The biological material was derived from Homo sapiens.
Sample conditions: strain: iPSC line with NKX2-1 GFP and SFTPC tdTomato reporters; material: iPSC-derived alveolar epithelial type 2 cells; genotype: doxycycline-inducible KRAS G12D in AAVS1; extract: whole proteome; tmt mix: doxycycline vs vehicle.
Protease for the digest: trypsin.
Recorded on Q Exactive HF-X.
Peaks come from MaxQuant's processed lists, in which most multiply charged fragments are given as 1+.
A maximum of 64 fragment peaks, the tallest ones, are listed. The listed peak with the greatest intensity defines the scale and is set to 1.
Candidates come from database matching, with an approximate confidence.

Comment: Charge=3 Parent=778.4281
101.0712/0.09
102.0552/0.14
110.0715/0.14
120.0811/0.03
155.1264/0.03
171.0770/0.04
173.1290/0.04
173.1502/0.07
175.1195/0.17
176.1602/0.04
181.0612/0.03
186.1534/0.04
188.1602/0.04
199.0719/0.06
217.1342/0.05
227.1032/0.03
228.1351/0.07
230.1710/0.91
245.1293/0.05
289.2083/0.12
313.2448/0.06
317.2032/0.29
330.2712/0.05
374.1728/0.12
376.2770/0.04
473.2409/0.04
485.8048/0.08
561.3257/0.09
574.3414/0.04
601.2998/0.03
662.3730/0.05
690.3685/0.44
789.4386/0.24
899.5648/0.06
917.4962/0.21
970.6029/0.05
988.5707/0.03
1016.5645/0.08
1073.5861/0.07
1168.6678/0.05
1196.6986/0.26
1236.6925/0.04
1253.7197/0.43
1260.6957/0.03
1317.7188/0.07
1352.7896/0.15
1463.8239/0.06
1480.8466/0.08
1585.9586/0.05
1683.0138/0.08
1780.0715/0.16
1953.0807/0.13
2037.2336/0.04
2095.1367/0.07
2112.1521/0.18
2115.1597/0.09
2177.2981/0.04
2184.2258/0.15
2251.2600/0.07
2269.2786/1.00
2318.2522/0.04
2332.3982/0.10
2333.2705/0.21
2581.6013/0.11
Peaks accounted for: imm(Q) 101.0712, imm(E) 102.0552, imm(F) 120.0811, y1 175.1195, whole tag 230.1710, a1 289.2083, b1 317.2032, internal PFE 374.1728, internal PFEV 473.2409, b3 561.3257, internal PFEVQ 601.2998, a4 662.3730, b4 690.3685, b5 789.4386, y6-64 899.5648, b6 917.4962, y7-64 970.6029, a7 988.5707, b7 1016.5645, b8 1073.5861, y9-64 1196.6986, y10-64 1253.7197, y9 1260.6957, y10 1317.7188, y11-64 1352.7896, y12-64 1480.8466, y16-64 1953.0807, p 2333.2705
Top candidate: [TMT6plex]-SPFEVQVGPEAGM[Oxidation]QK[TMT6plex]VR
Certainty: almost certain, 99%
Mods: a TMT 6/10/11-plex tag on the N-terminus, oxidation on M13 and a TMT 6/10/11-plex tag on K15; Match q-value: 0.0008; Protein: Filamin-B (FLNB, O75369); Position in protein: 537-553; Precursor neutral mass: 2332.262 Da